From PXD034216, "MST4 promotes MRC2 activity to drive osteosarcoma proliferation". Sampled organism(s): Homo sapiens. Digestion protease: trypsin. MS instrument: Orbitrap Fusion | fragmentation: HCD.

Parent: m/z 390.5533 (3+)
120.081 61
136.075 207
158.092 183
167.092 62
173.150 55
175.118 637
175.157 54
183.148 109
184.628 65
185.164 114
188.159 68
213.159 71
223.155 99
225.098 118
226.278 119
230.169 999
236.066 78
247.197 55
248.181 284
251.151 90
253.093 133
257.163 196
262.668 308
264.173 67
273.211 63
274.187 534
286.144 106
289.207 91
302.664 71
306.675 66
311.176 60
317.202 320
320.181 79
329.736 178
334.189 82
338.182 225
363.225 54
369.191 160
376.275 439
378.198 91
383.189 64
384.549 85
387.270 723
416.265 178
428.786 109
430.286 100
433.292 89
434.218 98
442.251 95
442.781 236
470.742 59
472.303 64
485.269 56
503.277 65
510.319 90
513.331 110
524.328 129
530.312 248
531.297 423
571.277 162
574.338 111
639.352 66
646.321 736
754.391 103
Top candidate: (+229.16)-SVDDHIVR
Assignment confidence: almost certain
Mods: a TMT 6/10/11-plex tag on the N-terminus | Backbone bonds with an ion: 7 of 7 | Species: Homo sapiens
What each peak is:
120.081 61 ?
136.075 207 ?
158.092 183 y1-NH3
167.092 62 ?
173.150 55 ?
175.118 637 y1
175.157 54 ?
183.148 109 ?
184.628 65 ?
185.164 114 IV-CO internal
188.159 68 ?
213.159 71 IV internal
223.155 99 HI-CO internal
225.098 118 DH-CO internal
226.278 119 ?
230.169 999 whole tag
236.066 78 ?
247.197 55 ?
248.181 284 ?
251.151 90 HI internal
253.093 133 DH internal
257.163 196 y2-NH3
262.668 308 y4++
264.173 67 ?
273.211 63 ?
274.187 534 y2
286.144 106 ?
289.207 91 a1
302.664 71 ?
306.675 66 ?
311.176 60 y5-H2O++
317.202 320 b1
320.181 79 y5++
329.736 178 ?
334.189 82 ?
338.182 225 ?
363.225 54 ?
369.191 160 ?
376.275 439 ?
378.198 91 ?
383.189 64 b5-H2O++
384.549 85 prec-H2O+++
387.270 723 y3
416.265 178 b2
428.786 109 ?
430.286 100 ?
433.292 89 ?
434.218 98 ?
442.251 95 ?
442.781 236 ?
470.742 59 ?
472.303 64 ?
485.269 56 ?
503.277 65 ?
510.319 90 ?
513.331 110 ?
524.328 129 y4
530.312 248 ?
531.297 423 b3
571.277 162 ?
574.338 111 ?
639.352 66 y5
646.321 736 b4
754.391 103 y6